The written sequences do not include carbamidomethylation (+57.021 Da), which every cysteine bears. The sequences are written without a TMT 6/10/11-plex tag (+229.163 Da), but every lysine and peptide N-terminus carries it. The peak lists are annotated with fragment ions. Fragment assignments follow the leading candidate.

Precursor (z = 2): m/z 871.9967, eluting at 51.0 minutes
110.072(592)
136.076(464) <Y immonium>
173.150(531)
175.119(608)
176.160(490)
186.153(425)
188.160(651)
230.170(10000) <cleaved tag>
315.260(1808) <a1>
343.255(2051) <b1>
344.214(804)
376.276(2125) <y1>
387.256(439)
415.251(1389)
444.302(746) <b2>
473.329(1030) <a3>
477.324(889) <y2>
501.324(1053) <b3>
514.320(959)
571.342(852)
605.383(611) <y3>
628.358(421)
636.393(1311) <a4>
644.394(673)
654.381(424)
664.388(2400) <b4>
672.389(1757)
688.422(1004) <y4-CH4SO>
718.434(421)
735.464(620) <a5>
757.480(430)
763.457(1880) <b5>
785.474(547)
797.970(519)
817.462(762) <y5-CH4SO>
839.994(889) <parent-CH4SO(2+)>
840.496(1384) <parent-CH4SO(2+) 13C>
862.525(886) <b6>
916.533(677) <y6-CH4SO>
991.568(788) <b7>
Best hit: ITGYVVEM[Oxidation]QTK
Est. probability: 99%
Modified residues: oxidation on M8 | Formula: C72[13C]8H133N15[15N]2O23S | Theoretical neutral mass: 1741.9690 Da | Mass error: +5.6 ppm | Cleavages seen: 10 of 10 | Taxon: Mus musculus

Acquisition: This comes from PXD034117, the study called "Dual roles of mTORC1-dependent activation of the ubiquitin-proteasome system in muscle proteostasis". The sample is from Mus musculus. Sample conditions: material: skeletal muscle. Proteins were proteolysed with trypsin. Instrument = Q Exactive HF.